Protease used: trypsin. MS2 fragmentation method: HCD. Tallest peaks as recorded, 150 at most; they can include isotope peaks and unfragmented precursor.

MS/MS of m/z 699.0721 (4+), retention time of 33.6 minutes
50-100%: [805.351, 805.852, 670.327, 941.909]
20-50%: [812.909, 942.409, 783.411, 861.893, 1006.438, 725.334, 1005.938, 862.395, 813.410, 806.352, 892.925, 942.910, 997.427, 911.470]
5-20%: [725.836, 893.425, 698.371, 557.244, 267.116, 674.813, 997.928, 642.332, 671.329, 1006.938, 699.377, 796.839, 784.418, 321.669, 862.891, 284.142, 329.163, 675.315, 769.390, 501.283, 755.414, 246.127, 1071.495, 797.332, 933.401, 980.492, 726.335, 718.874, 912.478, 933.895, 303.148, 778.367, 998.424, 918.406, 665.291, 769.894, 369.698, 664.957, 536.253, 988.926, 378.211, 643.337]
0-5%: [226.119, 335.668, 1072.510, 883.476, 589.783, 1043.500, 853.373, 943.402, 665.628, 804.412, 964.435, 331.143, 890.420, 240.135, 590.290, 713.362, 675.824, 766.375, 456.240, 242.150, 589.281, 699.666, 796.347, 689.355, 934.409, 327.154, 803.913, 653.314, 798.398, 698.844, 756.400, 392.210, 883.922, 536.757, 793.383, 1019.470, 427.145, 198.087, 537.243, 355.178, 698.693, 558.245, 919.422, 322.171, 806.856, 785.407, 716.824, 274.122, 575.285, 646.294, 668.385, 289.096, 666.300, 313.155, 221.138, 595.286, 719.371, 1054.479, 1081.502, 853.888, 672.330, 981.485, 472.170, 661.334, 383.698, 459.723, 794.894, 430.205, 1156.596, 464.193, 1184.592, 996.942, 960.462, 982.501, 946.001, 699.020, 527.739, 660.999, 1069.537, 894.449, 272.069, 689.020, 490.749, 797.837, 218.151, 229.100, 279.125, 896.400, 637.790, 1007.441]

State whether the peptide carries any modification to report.
Yes. Present: carbamidomethylation on C9, carbamidomethylation on C11 and carbamidomethylation on C21.

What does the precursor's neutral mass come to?
By the relation M = (m/z − 1.00728) × 4, M is 2792.259 Da.

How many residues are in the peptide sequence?
It has 23 residues.

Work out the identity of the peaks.
internal LQ = 242.150 | internal C[Carbamidomethyl]I-CO = 246.127 | internal C[Carbamidomethyl]I = 274.122 | b5++ = 279.125 | internal QC[Carbamidomethyl] = 289.096 | b6-NH3++ = 327.154 | b6++ = 335.668 | b7-NH3++ = 383.698 | b7++ = 392.210 | b8++ = 456.240 | y3+ = 464.193 | b9-NH3++ = 527.739 | b9++ = 536.253 | b9++ 13C = 536.757 | y13+++ = 537.243 | b5+ = 557.244 | b5+ 13C = 558.245 | y9++ = 589.281 | y9++ 13C = 589.783 | y9++ 13C2 = 590.290 | y10-NH3++ = 637.790 | a6+ = 642.332 | a6+ 13C = 643.337 | b6+ = 670.327 | b6+ 13C = 671.329 | b6+ 13C2 = 672.330 | y11++ = 674.813 | y11++ 13C = 675.315 | y12-NH3++ = 716.824 | y12++ = 725.334 | y12++ 13C = 725.836 | y12++ 13C2 = 726.335 | a7+ = 755.414 | y5+ = 778.367 | b7+ = 783.411 | b7+ 13C = 784.418 | y13-H2O++ = 796.347 | y13-NH3++ = 796.839 | y13++ = 805.351 | y13++ 13C = 805.852 | y13++ 13C2 = 806.352 | y13++ 13C3 = 806.856 | y14-NH3++ = 853.373 | y14++ = 861.893 | y14++ 13C = 862.395 | y14++ 13C2 = 862.891 | a8+ = 883.476 | b8-NH3+ = 894.449 | b8+ = 911.470 | b8+ 13C = 912.478 | y15-NH3++ = 933.401 | y15-NH3++ 13C = 933.895 | y15++ = 941.909 | y15++ 13C = 942.409 | y15++ 13C2 = 942.910 | y7+ = 964.435 | y16-H2O++ = 996.942 | y16-NH3++ = 997.427 | y16-NH3++ 13C = 997.928 | y16-NH3++ 13C2 = 998.424 | y16++ = 1005.938 | y16++ 13C = 1006.438 | y16++ 13C2 = 1006.938 | y16++ 13C3 = 1007.441 | a9+ = 1043.500 | b9-NH3+ = 1054.479 | b9+ = 1071.495 | a10+ = 1156.596 | b10+ = 1184.592

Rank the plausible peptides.
DNRGNLLQC[Carbamidomethyl]IC[Carbamidomethyl]TGNGRGEWKC[Carbamidomethyl]ER
Confidence: 0.99
Also possible: none found

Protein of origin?
Fibronectin (FN1, P02751), residues 250 to 272.

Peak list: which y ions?
y3, y5, y7, y9, y11, y12, y13, y14, y15 and y16.